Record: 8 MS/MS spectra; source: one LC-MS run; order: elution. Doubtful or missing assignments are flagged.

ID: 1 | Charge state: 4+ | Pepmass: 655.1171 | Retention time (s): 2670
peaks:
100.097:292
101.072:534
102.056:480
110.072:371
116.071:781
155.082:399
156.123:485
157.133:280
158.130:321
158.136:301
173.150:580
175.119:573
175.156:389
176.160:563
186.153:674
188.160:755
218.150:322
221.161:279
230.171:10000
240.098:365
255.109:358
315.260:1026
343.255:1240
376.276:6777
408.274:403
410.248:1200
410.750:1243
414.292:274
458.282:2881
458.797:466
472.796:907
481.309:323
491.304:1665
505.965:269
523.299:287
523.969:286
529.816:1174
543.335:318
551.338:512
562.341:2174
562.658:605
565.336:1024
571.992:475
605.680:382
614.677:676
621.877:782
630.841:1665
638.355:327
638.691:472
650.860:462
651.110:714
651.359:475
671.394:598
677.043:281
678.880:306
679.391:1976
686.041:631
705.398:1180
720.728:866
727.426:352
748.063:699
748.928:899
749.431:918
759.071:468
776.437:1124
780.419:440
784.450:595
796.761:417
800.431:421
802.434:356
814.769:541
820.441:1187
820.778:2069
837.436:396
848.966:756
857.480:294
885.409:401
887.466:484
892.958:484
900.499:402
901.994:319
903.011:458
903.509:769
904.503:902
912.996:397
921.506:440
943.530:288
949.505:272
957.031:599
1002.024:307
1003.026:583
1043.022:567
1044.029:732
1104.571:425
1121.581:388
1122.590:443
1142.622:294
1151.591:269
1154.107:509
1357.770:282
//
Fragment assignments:
* 376.276 = y1 +K[TMT6plex]
* 491.304 = y2 +D
* 562.341 = y3 +A
* 705.398 = y4 +E[Methyl]
* 776.437 = y5 +A
* 904.503 = y6 +Q
* 1104.571 = y8 +AE
* 630.841 = y9^2+ +R
* 780.419 = y12^2+ +AID
* 837.436 = y13^2+ +N
* 720.728 = y15^3+ +K[TMT6plex]E
* 759.071 = y16^3+ +D
* 343.255 = b1 +[TMT6plex]-L
* 458.282 = b2 +D
* 408.274 = b3^2+ +K[TMT6plex]
* 472.796 = b4^2+ +E
* 529.816 = b5^2+ +N
* 565.336 = b6^2+ +A
* 621.877 = b7^2+ +I
* 1357.770 = b8 +D
* 679.391 = b8^2+
* 857.480 = b11^2+ +RAE
* 571.992 = b11^3+
* 921.506 = b12^2+ +Q
* 614.677 = b12^3+
* 957.031 = b13^2+ +A
* 638.355 = b13^3+
* 686.041 = b14^3+ +E[Methyl]
* 1121.581 = b16^2+ +AD
* 748.063 = b16^3+
* 887.466 = y6-NH3
* 892.958 = y14-H2O^2+
* 748.928 = b9-NH3^2+
* 784.450 = b10-NH3^2+
* 848.966 = b11-NH3^2+
* 912.996 = b12-NH3^2+
* 315.260 = a1
* 650.860 = parent-NH3^4+
* 101.072 = Imm-Q
* 102.056 = Imm-E
* 230.171 = intact tag
* 638.691 = b13^3+ isotope
* 651.110 = parent-NH3^4+ isotope
* 651.359 = parent-NH3^4+ 2nd isotope
* 749.431 = b9-NH3^2+ isotope
First choice: [TMT6plex]-LDK[TMT6plex]ENAIDRAEQAE[Methyl]ADK[TMT6plex]
Estimated probability: 45%
Alternative assignments: [TMT6plex]-LDK[TMT6plex]ENALDRAEQAE[Methyl]ADK[TMT6plex], 45%
I/L variants: identical fragment masses.

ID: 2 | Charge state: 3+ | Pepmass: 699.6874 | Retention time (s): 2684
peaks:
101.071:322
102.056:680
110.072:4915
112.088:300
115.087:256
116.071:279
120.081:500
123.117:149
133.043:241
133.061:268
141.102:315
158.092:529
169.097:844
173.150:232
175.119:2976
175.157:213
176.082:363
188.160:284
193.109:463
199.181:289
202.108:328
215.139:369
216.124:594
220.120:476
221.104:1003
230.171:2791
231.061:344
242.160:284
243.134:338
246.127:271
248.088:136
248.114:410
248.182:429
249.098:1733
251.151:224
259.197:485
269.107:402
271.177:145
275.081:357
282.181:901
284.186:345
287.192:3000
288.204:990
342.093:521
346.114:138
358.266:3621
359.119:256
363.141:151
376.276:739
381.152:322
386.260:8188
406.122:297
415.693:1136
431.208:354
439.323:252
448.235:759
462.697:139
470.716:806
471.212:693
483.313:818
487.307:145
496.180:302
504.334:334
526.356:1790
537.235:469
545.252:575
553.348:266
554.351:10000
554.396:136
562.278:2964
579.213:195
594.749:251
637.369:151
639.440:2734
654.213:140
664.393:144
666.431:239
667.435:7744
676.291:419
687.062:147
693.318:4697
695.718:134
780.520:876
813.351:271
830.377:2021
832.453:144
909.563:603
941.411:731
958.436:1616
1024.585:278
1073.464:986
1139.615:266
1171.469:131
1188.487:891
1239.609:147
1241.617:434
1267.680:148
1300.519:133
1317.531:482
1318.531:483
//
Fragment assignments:
* 175.119 = y1 +R
* 288.204 = y2 +I
* 448.235 = y3 +C[Carbamidomethyl]
* 562.278 = y4 +N
* 693.318 = y5 +M
* 830.377 = y6 +H
* 415.693 = y6^2+
* 958.436 = y7 +Q
* 1073.464 = y8 +D
* 537.235 = y8^2+
* 1188.487 = y9 +N[Deamidated]
* 594.749 = y9^2+
* 1317.531 = y10 +E
* 287.192 = b1 +[TMT6plex]-G
* 386.260 = b2 +V
* 483.313 = b3 +P
* 554.351 = b4 +A
* 667.435 = b5 +L
* 780.520 = b6 +I
* 909.563 = b7 +E
* 1024.585 = b8 +N[Deamidated]
* 1139.615 = b9 +D
* 1267.680 = b10 +Q
* 158.092 = y1-NH3
* 271.177 = y2-NH3
* 431.208 = y3-NH3
* 545.252 = y4-NH3
* 676.291 = y5-NH3
* 813.351 = y6-NH3
* 941.411 = y7-NH3
* 471.212 = y7-NH3^2+
* 1171.469 = y9-NH3
* 259.197 = a1
* 358.266 = a2
* 526.356 = a4
* 639.440 = a5
* 141.102 = int. PA-CO
* 169.097 = int. PA
* 215.139 = int. IE-CO
* 231.061 = int. N[Deamidated]D
* 243.134 = int. IE
* 269.107 = int. HM
* 275.081 = int. NC[Carbamidomethyl]
* 282.181 = int. PAL
* 359.119 = int. N[Deamidated]DQ
* 381.152 = int. DQH
* 406.122 = int. MNC[Carbamidomethyl]
* 496.180 = int. N[Deamidated]DQH
* 101.071 = Imm-Q
* 102.056 = Imm-E
* 110.072 = Imm-H
* 112.088 = Imm-R-NH3
* 133.043 = Imm-C(cam)
* 230.171 = intact tag
* 1318.531 = y10 isotope
First choice: [TMT6plex]-GVPALIEN[Deamidated]DQHMNC[Carbamidomethyl]IR
Estimated probability: 99%
Alternative assignments: none

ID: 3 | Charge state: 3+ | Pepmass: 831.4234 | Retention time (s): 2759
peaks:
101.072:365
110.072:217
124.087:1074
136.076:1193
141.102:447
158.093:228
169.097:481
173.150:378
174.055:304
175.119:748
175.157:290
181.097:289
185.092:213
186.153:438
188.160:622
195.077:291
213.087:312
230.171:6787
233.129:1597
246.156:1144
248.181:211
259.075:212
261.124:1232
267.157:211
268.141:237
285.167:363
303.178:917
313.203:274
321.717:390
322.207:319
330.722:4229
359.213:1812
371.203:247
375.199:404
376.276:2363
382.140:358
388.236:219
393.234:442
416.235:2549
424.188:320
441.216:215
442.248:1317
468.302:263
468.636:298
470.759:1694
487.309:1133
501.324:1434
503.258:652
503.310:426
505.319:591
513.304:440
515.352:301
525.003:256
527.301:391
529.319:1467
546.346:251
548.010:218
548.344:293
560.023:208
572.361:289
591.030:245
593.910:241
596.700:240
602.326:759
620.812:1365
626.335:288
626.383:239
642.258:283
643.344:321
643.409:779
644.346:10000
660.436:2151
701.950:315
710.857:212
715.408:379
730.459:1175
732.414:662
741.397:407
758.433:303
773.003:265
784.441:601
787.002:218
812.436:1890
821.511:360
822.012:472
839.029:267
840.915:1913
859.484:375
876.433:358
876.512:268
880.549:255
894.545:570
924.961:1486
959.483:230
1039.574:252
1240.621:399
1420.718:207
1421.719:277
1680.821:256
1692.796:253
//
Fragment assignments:
* 376.276 = y1 +K[TMT6plex]
* 660.436 = y3 +QR
* 330.722 = y3^2+
* 388.236 = y4^2+ +D
* 876.512 = y5 +T
* 1039.574 = y6 +Y
* 1420.718 = y8 +YW[Dioxidation]
* 710.857 = y8^2+
* 1680.821 = y10 +PY
* 840.915 = y10^2+
* 876.433 = y11^2+ +A
* 924.961 = y12^2+ +P
* 359.213 = b1 +[TMT6plex]-E
* 416.235 = b2 +G
* 529.319 = b3 +I
* 644.346 = b4 +D
* 741.397 = b5 +P
* 812.436 = b6 +A
* 515.352 = y2-NH3
* 643.409 = y3-NH3
* 322.207 = y3-NH3^2+
* 758.433 = y4-NH3
* 859.484 = y5-NH3
* 1240.621 = y7-NH3
* 620.812 = y7-NH3^2+
* 626.335 = b4-H2O
* 501.324 = a3
* 784.441 = a6
* 141.102 = int. PA-CO
* 169.097 = int. PA
* 185.092 = int. DP-CO
* 213.087 = int. DP
* 233.129 = int. PY-CO
* 261.124 = int. PY
* 285.167 = int. QR
* 382.140 = int. YW[Dioxidation]
* 424.188 = int. PYY
* 642.258 = int. PYYW[Dioxidation]
* 101.072 = Imm-Q
* 136.076 = Imm-Y
* 230.171 = intact tag
* 1421.719 = y8 isotope
First choice: [TMT6plex]-EGIDPAPYYW[Dioxidation]YTDQRK[TMT6plex]
Estimated probability: 90%
Alternative assignments: none

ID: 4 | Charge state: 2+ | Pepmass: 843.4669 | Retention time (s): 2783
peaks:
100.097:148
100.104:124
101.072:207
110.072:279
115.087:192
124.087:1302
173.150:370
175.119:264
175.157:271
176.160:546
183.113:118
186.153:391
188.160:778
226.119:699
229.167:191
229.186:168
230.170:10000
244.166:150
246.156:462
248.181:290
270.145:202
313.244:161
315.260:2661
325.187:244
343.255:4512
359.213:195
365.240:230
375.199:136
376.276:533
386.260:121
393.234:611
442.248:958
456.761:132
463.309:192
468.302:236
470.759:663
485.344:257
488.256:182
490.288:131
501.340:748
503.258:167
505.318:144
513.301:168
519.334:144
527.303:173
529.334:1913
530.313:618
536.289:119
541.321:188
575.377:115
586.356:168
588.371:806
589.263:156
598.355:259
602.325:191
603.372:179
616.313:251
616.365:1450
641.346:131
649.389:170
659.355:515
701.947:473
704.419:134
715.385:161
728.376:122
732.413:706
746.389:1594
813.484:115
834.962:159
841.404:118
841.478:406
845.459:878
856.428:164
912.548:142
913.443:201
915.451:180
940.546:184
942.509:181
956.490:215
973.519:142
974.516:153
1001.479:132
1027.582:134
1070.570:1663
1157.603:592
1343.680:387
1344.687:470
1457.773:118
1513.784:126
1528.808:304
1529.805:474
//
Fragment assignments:
* 376.276 = y1 +K[TMT6plex]
* 530.313 = y3 +D[Dehydrated]G
* 659.355 = y4 +E
* 746.389 = y5 +S
* 845.459 = y6 +V
* 973.519 = y7 +Q
* 1070.570 = y8 +P
* 1157.603 = y9 +S
* 1343.680 = y10 +W
* 343.255 = b1 +[TMT6plex]-L
* 529.334 = b2 +W
* 616.365 = b3 +S
* 841.478 = b5 +PQ
* 940.546 = b6 +V
* 1027.582 = b7 +S
* 641.346 = y4-H2O
* 728.376 = y5-H2O
* 956.490 = y7-NH3
* 598.355 = b3-H2O
* 315.260 = a1
* 501.340 = a2
* 588.371 = a3
* 813.484 = a5
* 912.548 = a6
* 834.962 = parent-NH3^2+
* 226.119 = int. PQ
* 325.187 = int. PQV
* 101.072 = Imm-Q
* 230.170 = intact tag
* 974.516 = y7 isotope
* 1344.687 = y10 isotope
First choice: [TMT6plex]-LWSPQVSED[Dehydrated]GK[TMT6plex]
Estimated probability: 85%
Alternative assignments: none

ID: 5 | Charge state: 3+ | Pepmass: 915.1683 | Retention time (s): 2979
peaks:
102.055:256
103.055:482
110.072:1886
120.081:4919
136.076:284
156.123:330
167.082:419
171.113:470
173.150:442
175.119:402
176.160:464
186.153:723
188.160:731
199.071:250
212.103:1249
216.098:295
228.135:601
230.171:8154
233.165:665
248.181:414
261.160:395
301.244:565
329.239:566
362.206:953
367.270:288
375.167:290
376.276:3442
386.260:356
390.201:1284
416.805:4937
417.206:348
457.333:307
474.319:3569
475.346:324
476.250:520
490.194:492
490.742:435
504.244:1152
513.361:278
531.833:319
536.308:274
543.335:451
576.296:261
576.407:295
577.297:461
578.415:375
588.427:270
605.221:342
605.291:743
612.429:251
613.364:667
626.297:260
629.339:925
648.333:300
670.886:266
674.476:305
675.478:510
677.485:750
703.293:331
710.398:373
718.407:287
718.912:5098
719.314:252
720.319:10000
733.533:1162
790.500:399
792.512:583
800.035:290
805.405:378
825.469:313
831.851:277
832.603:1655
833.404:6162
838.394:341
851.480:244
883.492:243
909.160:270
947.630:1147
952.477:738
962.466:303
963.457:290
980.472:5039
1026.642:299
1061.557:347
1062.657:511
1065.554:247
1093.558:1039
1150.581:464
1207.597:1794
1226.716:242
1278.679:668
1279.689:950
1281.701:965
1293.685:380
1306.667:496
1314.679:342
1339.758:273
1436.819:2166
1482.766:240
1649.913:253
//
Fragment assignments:
* 376.276 = y1 +K[TMT6plex]
* 733.533 = y2 +K[TMT6plex]
* 367.270 = y2^2+
* 832.603 = y3 +V
* 416.805 = y3^2+
* 947.630 = y4 +D
* 474.319 = y4^2+
* 1062.657 = y5 +D
* 531.833 = y5^2+
* 613.364 = y6^2+ +Y
* 1339.758 = y7 +N
* 1436.819 = y8 +P
* 718.912 = y8^2+
* 825.469 = y11^2+ +GGV
* 390.201 = b1 +[TMT6plex]-C[Carbamidomethyl]
* 504.244 = b2 +N
* 605.291 = b3 +T
* 720.319 = b4 +D
* 833.404 = b5 +I
* 980.472 = b6 +F
* 1093.558 = b7 +I
* 1150.581 = b8 +G
* 1207.597 = b9 +G
* 1306.667 = b10 +V
* 710.398 = y8-NH3^2+
* 703.293 = b4-NH3
* 962.466 = b6-H2O
* 362.206 = a1
* 476.250 = a2
* 577.297 = a3
* 805.405 = a5
* 952.477 = a6
* 1065.554 = a7
* 1278.679 = a10
* 909.160 = parent-NH3^3+
* 171.113 = int. IG
* 212.103 = int. PN
* 216.098 = int. NT
* 228.135 = int. IGG
* 233.165 = int. IF-CO
* 261.160 = int. IF
* 375.167 = int. PNY
* 457.333 = int. VK[TMT6plex]
* 490.194 = int. PNYD
* 605.221 = int. PNYDD
* 120.081 = Imm-F
* 136.076 = Imm-Y
* 230.171 = intact tag
* 1279.689 = a10 isotope
First choice: [TMT6plex]-C[Carbamidomethyl]NTDIFIGGVPNYDDVK[TMT6plex]K[TMT6plex] via the M+1 peak
Estimated probability: 99%
Alternative assignments: none

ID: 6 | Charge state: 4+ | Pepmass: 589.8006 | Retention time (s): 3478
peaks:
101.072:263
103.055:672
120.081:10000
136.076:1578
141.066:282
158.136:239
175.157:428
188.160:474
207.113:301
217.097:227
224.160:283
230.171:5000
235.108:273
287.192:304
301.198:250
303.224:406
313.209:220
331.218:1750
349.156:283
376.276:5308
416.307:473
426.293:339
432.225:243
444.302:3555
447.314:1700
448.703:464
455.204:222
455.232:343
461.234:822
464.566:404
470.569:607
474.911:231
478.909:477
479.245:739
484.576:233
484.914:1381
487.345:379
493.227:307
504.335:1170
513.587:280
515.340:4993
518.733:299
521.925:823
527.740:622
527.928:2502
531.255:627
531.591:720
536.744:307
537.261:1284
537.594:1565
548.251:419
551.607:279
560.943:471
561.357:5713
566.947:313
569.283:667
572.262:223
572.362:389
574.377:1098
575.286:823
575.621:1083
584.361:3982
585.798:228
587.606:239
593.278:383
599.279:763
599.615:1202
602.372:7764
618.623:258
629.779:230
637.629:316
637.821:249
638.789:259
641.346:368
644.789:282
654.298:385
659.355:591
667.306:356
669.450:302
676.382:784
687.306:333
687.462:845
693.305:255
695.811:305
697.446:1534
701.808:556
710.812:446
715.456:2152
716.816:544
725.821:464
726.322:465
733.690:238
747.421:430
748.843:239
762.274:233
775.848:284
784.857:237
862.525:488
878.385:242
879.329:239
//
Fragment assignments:
* 376.276 = y1 +K[TMT6plex]
* 447.314 = y2 +A
* 224.160 = y2^2+
* 504.335 = y3 +G
* 561.357 = y4 +G
* 676.382 = y5 +D
* 747.421 = y6 +A
* 493.227 = y8^2+ +AE[Cation:Ca]
* 536.744 = y9^2+ +S
* 572.262 = y10^2+ +A
* 331.218 = b1 +[TMT6plex]-T
* 444.302 = b2 +L
* 515.340 = b3 +A
* 602.372 = b4 +S
* 715.456 = b5 +L
* 862.525 = b6 +F
* 659.355 = y5-NH3
* 448.703 = y7-H2O^2+
* 527.740 = y9-H2O^2+
* 644.789 = y11-H2O^2+
* 695.811 = y12-NH3^2+
* 426.293 = b2-H2O
* 584.361 = b4-H2O
* 697.446 = b5-H2O
* 303.224 = a1
* 416.307 = a2
* 487.345 = a3
* 574.377 = a4
* 687.462 = a5
* 207.113 = int. FS-CO
* 217.097 = int. FS-H2O
* 235.108 = int. FS
* 120.081 = Imm-F
* 136.076 = Imm-Y
* 230.171 = intact tag
First choice: [TMT6plex]-TLASLFSTYASAEADGGAK[TMT6plex] and a calcium ion in place of two protons (+37.947 Da), position not fixed by the fragments
Estimated probability: 90%
Alternative assignments: none

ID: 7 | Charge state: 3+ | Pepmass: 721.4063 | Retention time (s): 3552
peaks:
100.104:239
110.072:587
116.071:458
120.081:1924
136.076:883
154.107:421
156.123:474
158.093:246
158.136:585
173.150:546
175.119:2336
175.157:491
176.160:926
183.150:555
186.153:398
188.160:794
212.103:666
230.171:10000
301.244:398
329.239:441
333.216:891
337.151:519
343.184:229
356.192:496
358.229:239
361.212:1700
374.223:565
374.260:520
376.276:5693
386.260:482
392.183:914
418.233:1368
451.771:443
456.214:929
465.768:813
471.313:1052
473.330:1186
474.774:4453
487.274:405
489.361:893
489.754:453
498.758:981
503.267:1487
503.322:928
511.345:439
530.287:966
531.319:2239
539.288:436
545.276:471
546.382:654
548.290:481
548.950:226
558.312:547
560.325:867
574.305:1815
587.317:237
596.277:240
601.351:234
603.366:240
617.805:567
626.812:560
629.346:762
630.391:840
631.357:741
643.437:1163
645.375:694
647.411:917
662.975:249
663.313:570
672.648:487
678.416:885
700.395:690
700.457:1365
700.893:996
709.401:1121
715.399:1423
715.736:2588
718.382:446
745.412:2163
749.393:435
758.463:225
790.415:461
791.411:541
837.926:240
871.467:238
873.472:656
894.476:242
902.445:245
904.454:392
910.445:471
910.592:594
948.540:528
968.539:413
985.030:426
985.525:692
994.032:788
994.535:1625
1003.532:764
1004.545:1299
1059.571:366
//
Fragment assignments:
* 376.276 = y1 +K[TMT6plex]
* 489.361 = y2 +I
* 546.382 = y3 +G
* 643.437 = y4 +P
* 700.457 = y5 +G
* 910.592 = y7 +PL
* 645.375 = y10^2+ +LVE[Cation:Ca]
* 709.401 = y11^2+ +Q
* 361.212 = b1 +[TMT6plex]-M
* 418.233 = b2 +G
* 531.319 = b3 +L
* 630.391 = b4 +V
* 745.412 = b5 +D
* 873.472 = b6 +Q
* 1059.571 = y8-H2O
* 530.287 = y8-H2O^2+
* 700.395 = y11-H2O^2+
* 700.893 = y11-NH3^2+
* 968.539 = b7-H2O
* 333.216 = a1
* 503.322 = a3
* 715.399 = parent-H2O^3+
* 715.736 = parent-NH3^3+
* 212.103 = int. GPG
* 230.171 = intact tag
First choice: [TMT6plex]-MGLVDQLVEPLGPGIK[TMT6plex] with a calcium ion in place of two protons (+37.947 Da) (unlocalised)
Estimated probability: 90%
Alternative assignments: none

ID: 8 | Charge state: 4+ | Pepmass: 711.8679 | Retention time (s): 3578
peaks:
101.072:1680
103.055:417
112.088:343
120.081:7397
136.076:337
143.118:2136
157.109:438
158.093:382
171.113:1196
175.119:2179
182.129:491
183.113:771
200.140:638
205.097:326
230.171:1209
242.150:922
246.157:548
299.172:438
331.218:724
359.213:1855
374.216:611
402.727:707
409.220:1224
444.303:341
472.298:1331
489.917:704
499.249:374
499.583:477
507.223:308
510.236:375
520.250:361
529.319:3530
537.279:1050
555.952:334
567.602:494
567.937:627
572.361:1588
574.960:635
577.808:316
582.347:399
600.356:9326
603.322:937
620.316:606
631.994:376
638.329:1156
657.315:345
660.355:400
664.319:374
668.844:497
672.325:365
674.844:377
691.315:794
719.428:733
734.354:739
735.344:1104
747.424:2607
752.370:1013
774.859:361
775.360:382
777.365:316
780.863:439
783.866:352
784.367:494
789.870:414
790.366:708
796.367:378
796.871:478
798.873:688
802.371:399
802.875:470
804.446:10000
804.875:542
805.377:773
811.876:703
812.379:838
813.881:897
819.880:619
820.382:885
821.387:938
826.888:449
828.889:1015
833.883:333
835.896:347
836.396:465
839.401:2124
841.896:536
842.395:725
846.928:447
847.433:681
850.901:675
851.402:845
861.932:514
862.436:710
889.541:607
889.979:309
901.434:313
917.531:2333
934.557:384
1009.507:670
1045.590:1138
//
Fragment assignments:
* 175.119 = y1 +R
* 246.157 = y2 +A
* 409.220 = y3 +Y
* 537.279 = y4 +Q
* 638.329 = y5 +T
* 752.370 = y6 +N
* 839.401 = y7 +S
* 1009.507 = y9 +GL
* 802.371 = y15^2+
* 850.901 = y16^2+ +P
* 359.213 = b1 +[TMT6plex]-E
* 472.298 = b2 +L
* 529.319 = b3 +G
* 600.356 = b4 +A
* 747.424 = b5 +F
* 804.446 = b6 +G
* 917.531 = b7 +L
* 1045.590 = b8 +Q
* 157.109 = y1-H2O
* 158.093 = y1-NH3
* 520.250 = y4-NH3
* 620.316 = y5-H2O
* 734.354 = y6-H2O
* 735.344 = y6-NH3
* 821.387 = y7-H2O
* 841.896 = y16-H2O^2+
* 842.395 = y16-NH3^2+
* 582.347 = b4-H2O
* 331.218 = a1
* 444.303 = a2
* 572.361 = a4
* 719.428 = a5
* 889.541 = a7
* 143.118 = int. LG-CO
* 171.113 = int. LG
* 205.097 = int. FG
* 242.150 = int. LQ
* 299.172 = int. GLQ
* 507.223 = int. NTQY
* 101.072 = Imm-Q
* 112.088 = Imm-R-NH3
* 120.081 = Imm-F
* 136.076 = Imm-Y
* 230.171 = intact tag
* 802.875 = y15^2+ isotope
* 851.402 = y16^2+ isotope
First choice: [TMT6plex]-ELGAFGLQVPSELGGLGLSNTQYAR plus a calcium ion in place of two protons (+37.947 Da), site not determined
Estimated probability: 90%
Alternative assignments: none

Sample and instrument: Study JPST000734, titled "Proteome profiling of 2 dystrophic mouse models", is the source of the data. The sample derives from Mus musculus. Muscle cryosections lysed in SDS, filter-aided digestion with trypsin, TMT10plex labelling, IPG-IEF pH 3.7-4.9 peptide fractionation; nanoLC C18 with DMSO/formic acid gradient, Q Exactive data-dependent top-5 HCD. Sample conditions: strain: C57BL/6 background; material: tibialis anterior muscle; health: mixed: healthy and Duchenne muscular dystrophy models; time: 16 weeks of age; multiplexed genotypes: wild type, mdx, mdx52 (3 mice each); fraction: IEF fraction 44. The digesting enzyme was trypsin. How were the spectra acquired? On Q Exactive, using HCD.